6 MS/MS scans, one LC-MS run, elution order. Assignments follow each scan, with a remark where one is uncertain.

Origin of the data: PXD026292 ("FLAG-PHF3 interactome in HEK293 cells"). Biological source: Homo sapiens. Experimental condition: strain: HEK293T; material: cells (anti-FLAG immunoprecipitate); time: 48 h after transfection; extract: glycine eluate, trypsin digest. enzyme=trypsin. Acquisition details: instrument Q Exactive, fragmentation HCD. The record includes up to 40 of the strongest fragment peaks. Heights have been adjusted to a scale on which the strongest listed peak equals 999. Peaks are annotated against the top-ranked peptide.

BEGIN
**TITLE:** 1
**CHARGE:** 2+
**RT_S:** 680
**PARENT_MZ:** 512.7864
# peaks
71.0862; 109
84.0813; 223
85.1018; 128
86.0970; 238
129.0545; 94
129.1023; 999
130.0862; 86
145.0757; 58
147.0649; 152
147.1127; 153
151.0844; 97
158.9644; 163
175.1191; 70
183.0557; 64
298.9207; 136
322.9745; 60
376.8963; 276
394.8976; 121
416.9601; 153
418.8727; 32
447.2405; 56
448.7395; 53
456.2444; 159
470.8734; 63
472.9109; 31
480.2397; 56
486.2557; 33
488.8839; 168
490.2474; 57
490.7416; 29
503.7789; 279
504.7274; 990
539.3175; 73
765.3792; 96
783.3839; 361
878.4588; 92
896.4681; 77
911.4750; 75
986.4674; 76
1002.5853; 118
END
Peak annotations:
  129.1023 y(1)-H2O
  783.3839 y(6)
  503.7789 prec-H2O++
  86.0970 immonium L/I
  84.0813 immonium K-NH3
  456.2444 y(7)++
  147.1127 y(1)
  765.3792 y(6)-H2O
  878.4588 b(7)
  130.0862 y(1)-NH3
  911.4750 y(7)
  539.3175 y(4)
  447.2405 y(7)-H2O++
  486.2557 b(4)
Peptide call: LKEDKLEK and a sodium ion in place of a proton (+21.982 Da), position not fixed by the fragments
How sure: 90%

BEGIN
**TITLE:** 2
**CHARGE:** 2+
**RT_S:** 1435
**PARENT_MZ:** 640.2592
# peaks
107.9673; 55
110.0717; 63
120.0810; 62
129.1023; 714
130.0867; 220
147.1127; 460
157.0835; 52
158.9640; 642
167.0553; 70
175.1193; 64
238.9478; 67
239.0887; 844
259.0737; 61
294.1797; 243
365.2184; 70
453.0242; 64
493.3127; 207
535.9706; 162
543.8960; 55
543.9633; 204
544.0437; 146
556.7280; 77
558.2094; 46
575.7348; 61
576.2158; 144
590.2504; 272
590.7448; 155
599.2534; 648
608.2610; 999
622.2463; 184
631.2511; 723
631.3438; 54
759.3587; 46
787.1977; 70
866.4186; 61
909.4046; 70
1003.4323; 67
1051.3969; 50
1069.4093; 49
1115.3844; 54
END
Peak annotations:
  608.2610 prec-CH4SO++
  631.2511 prec-H2O++
  129.1023 y(1)-H2O
  147.1127 y(1)
  294.1797 y(2)
  130.0867 y(1)-NH3
  493.3127 y(4)
  365.2184 y(3)
  787.1977 b(6)
  1003.4323 y(8)
  120.0810 immonium F
  575.7348 y(9)++
  866.4186 y(7)
  259.0737 b(2)-H2O
  1115.3844 b(9)-H2O
  1069.4093 b(9)-CH4SO
  558.2094 b(9)-H2O++
Peptide call: EM[+15.9949]DEEDKAFK + a sodium ion in place of a proton (+21.982 Da) (site open)
How sure: 90%

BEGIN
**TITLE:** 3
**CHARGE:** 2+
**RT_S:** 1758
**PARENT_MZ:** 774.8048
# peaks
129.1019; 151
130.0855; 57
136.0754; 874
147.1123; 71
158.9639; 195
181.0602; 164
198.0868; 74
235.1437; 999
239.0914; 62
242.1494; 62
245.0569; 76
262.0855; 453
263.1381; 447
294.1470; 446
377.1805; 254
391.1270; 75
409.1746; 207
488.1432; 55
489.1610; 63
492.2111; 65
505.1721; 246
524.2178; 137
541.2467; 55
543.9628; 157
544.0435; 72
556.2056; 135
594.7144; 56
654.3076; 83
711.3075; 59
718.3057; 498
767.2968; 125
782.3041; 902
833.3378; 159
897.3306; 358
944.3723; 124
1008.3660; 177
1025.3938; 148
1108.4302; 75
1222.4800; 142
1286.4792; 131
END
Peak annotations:
  235.1437 a(2)
  782.3041 y(6)
  136.0754 immonium Y
  262.0855 NM[+15.9949] internal
  263.1381 b(2)
  897.3306 y(7)
  377.1805 b(3)
  505.1721 NM[+15.9949]QD internal
  1008.3660 y(8)-NH3
  129.1019 y(1)-H2O
  1025.3938 y(8)
  524.2178 b(4)
  556.2056 y(4)
  1286.4792 y(10)
  767.2968 b(6)
  1108.4302 y(9)-CH4SO
  391.1270 M[+15.9949]QD internal
  147.1123 y(1)
  130.0855 y(1)-NH3
Peptide call: YVNM[+15.9949]QDPEM[+31.9898]DMK
How sure: 45%
Close rivals: YVNM[+15.9949]QDPEMDM[+31.9898]K, 45%
Too few site-determining ions to place the modification firmly.

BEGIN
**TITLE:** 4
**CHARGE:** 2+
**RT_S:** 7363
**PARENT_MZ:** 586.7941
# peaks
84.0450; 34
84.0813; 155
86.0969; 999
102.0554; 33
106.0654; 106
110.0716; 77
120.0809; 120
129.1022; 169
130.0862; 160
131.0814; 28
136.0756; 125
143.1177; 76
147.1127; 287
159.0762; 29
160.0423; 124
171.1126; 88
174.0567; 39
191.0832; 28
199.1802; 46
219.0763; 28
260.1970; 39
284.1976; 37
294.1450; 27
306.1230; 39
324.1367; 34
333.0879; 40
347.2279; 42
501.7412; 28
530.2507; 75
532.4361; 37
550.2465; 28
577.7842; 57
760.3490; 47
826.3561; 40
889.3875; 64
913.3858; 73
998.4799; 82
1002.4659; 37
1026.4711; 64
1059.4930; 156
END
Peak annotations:
  86.0969 immonium L/I
  147.1127 y(1)
  129.1022 y(1)-H2O
  130.0862 y(1)-NH3
  1059.4930 y(9)
  84.0813 immonium K-NH3
  120.0809 immonium F
  171.1126 b(2)
  998.4799 a(9)
  143.1177 a(2)
  530.2507 y(9)++
  913.3858 b(8)
  1026.4711 b(9)
  889.3875 y(7)
  577.7842 prec-H2O++
  760.3490 y(6)
  347.2279 y(3)
  826.3561 b(7)
  260.1970 y(2)
  1002.4659 y(8)
  284.1976 b(3)
  84.0450 immonium E-H2O
  102.0554 immonium E
  550.2465 b(5)
  501.7412 y(8)++
Peptide call: LGLEDFESLK and a sodium ion in place of a proton (+21.982 Da), position not fixed by the fragments
How sure: 90%

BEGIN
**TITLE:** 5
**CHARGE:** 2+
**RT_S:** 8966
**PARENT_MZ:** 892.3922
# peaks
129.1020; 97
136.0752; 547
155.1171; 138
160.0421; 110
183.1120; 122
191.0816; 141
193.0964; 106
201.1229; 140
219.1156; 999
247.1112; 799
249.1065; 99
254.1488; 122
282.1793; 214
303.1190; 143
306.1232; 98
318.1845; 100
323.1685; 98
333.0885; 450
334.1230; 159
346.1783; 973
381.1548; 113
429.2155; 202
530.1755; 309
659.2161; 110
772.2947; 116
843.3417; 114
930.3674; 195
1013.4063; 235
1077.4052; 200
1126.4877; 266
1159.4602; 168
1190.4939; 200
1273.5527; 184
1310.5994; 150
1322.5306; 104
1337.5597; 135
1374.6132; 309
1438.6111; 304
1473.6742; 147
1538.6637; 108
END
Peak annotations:
  219.1156 a(2)
  346.1783 b(3)
  247.1112 b(2)
  1438.6111 y(12)
  282.1793 b(3)-CH4SO
  429.2155 b(4)-H2O
  1077.4052 y(9)
  1190.4939 y(10)
  201.1229 VT internal
  1337.5597 y(11)
  183.1120 b(2)-CH4SO
  318.1845 a(3)
  129.1020 y(1)-H2O
Peptide call: M[+15.9949]VVTFLM[+31.9898]SALESMC[+45.9877]K
How sure: 20%
Close rivals: M[+15.9949]VVTFLMSALESM[+31.9898]C[+45.9877]K, 15%
Too few site-determining ions to place the modification firmly.

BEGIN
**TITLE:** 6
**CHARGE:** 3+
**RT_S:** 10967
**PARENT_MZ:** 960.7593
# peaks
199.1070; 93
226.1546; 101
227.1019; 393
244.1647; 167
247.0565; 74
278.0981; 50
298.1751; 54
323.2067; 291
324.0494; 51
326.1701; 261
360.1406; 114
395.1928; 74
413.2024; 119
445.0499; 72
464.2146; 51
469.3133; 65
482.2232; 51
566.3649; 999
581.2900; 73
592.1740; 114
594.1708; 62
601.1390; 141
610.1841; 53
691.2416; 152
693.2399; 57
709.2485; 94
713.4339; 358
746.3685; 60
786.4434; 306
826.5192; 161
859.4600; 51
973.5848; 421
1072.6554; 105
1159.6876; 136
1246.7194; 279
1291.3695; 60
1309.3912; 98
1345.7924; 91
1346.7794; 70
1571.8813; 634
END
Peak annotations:
  566.3649 y(5)
  1571.8813 y(14)
  973.5848 y(8)
  227.1019 PE internal
  713.4339 y(6)
  786.4434 y(14)++
  323.2067 PPK internal
  1246.7194 y(11)
  326.1701 VPE internal
  244.1647 y(2)
  826.5192 y(7)
  601.1390 b(5)
  1159.6876 y(10)
  413.2024 PEVS internal
  360.1406 PC[+45.9877]I internal
  1072.6554 y(9)
  226.1546 y(2)-H2O
  1309.3912 b(11)
  709.2485 PC[+45.9877]IC[+45.9877]TV internal
  199.1070 PE-CO internal
  1345.7924 y(12)
  247.0565 PC[+45.9877] internal
  469.3133 y(4)
  1291.3695 b(11)-H2O
  298.1751 TVP internal
  610.1841 PC[+45.9877]IC[+45.9877]T internal
  324.0494 b(3)
  278.0981 C[+45.9877]K internal
Peptide call: DC[+47.9847]GC[+45.9877]KPC[+45.9877]IC[+45.9877]TVPEVSSVFIFPPKPK
How sure: 85%
Share of listed intensity explained: 87%
Backbone bonds with an ion: 13 of 24
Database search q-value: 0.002